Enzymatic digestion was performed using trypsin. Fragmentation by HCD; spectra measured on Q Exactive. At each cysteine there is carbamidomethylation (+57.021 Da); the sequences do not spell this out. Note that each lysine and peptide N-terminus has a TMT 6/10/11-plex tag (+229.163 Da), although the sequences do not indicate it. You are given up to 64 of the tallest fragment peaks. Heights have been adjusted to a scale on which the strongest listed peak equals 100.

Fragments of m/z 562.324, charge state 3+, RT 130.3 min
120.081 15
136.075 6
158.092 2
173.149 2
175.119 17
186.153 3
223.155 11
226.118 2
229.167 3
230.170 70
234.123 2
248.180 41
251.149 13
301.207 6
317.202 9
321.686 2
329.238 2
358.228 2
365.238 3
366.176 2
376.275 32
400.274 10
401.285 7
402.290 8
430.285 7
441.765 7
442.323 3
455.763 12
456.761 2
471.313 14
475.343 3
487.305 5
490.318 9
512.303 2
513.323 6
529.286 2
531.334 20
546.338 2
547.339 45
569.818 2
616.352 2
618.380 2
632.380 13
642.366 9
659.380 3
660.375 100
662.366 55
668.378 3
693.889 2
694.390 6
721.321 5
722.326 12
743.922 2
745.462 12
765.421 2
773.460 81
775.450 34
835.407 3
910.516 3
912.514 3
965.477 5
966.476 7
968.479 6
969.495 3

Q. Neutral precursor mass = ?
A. Mass (neutral) 1683.950 Da, computed as (m/z − 1.00728) × 3.

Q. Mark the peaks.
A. 376.28 y1 +K; 490.32 y2 +N; 547.34 y3 +G; 662.37 y4 +D; 775.45 y5 +L; 912.51 y6 +H; 456.76 y6^2; 317.20 b1 +S; 430.29 b2 +L; 531.33 b3 +T; 660.38 b4 +E; 773.46 b5 +L; 910.52 b6 +H; 455.76 b6^2; 512.30 b7^2 +L; 569.82 b8^2 +D; 513.32 b3-18; 642.37 b4-18; 402.29 a2; 632.38 a4; 745.46 a5; 223.16 int(LH-28); 251.15 int(LH); 366.18 int(HLD); 230.17 cleaved tag

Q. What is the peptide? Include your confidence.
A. SLTELHLDGNK
Probability correct: 0.99